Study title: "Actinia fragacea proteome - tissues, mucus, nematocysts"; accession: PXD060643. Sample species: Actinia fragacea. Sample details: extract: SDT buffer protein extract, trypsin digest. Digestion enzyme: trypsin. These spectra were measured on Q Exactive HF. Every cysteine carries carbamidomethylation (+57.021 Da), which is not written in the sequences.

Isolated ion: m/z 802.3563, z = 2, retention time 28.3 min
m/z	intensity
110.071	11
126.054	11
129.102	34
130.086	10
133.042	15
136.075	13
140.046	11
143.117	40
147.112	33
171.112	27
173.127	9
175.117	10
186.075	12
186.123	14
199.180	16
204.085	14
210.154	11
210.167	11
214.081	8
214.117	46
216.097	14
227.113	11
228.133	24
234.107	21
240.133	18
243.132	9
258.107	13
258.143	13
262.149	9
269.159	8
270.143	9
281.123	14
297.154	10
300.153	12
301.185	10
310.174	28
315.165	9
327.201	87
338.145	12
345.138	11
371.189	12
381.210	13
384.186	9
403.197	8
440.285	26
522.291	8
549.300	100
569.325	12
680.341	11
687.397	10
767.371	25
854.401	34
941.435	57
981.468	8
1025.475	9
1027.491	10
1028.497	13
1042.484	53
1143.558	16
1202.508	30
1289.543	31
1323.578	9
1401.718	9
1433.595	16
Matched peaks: y5 at 549.300, y9 at 941.435, y10 at 1042.484, a2 at 143.117, y1-18 at 129.102, y8 at 854.401, y1 at 147.112, y12 at 1289.543, y11 at 1202.508, y2 at 310.174, b2 at 171.112, y7 at 767.371, b3 at 228.133, int. PAA at 240.133, y14 at 1433.595, Imm-C(cam) at 133.042, y3 at 381.210, Imm-Y at 136.075, int. LGS at 258.143, y6 at 680.341, y1-17 at 130.086, b4-18 at 297.154, b4 at 315.165, b5-18 at 384.186, int. PAAY at 403.197
Candidate sequences: {"GLGSSCTSSSMPAAYK": "almost certain"}
Intensity explained: 54%
Bond coverage: 13 of 15
Source protein: DBH-like monooxygenase protein 1 homolog isoform X1 (LOC116305630, A0A6P8J0I7)
Residues: 484-499